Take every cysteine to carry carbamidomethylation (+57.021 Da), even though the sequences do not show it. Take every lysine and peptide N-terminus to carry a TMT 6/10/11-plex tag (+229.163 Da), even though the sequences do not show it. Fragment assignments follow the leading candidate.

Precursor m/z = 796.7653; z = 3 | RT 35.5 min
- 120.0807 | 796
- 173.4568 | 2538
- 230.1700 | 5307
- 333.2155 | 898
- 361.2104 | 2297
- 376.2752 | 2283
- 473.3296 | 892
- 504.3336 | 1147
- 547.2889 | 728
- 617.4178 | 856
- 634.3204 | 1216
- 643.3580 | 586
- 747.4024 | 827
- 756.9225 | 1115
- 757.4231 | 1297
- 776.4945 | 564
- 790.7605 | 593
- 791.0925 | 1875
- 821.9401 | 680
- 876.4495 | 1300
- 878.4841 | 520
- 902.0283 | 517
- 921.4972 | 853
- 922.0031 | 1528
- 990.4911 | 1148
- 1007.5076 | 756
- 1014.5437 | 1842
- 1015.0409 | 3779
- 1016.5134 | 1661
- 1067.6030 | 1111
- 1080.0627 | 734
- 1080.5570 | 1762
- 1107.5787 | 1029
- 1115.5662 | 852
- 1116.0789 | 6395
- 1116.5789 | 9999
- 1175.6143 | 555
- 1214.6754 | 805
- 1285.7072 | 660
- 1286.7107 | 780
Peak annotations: nothing assigned
Best candidate: no reliable match

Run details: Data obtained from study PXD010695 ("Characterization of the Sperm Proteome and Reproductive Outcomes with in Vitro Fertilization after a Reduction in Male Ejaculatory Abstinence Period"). The sample was obtained from Homo sapiens. Conditions of this sample: material: sperm from semen; clinical group: normal. Peptides were produced with trypsin as the protease. Fragmentation: HCD; instrument: Orbitrap Fusion.